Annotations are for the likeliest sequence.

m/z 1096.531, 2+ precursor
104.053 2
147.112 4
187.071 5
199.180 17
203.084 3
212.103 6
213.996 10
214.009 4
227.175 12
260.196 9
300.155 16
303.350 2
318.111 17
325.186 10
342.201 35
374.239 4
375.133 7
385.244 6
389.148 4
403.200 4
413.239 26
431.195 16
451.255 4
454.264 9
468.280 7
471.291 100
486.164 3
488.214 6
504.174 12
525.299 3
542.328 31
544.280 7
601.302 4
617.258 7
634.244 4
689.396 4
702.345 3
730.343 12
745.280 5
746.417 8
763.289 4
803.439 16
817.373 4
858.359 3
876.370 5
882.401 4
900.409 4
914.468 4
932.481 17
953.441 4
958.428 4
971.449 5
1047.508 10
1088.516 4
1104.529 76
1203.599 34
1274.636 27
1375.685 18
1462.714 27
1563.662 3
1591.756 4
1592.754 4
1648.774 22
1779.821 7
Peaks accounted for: nothing assigned
First choice: not identified
Neutral mass: 2191.047 Da

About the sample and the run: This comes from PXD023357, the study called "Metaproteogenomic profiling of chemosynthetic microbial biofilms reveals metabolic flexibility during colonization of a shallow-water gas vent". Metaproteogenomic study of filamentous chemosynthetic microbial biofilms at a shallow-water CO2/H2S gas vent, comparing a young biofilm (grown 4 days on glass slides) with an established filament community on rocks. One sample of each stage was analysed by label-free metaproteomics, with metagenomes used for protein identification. Experimental condition: organism: microbial mat metagenome (Epsilon- and Gammaproteobacteria); material: filamentous microbial biofilm; setting: shallow-water marine gas vent, about 3 m depth; extract: total protein, Laemmli buffer and urea, in-gel trypsin digest; method: label-free nanoLC-MS/MS, C18, Q Exactive HF, data-dependent acquisition. Digestion enzyme: trypsin.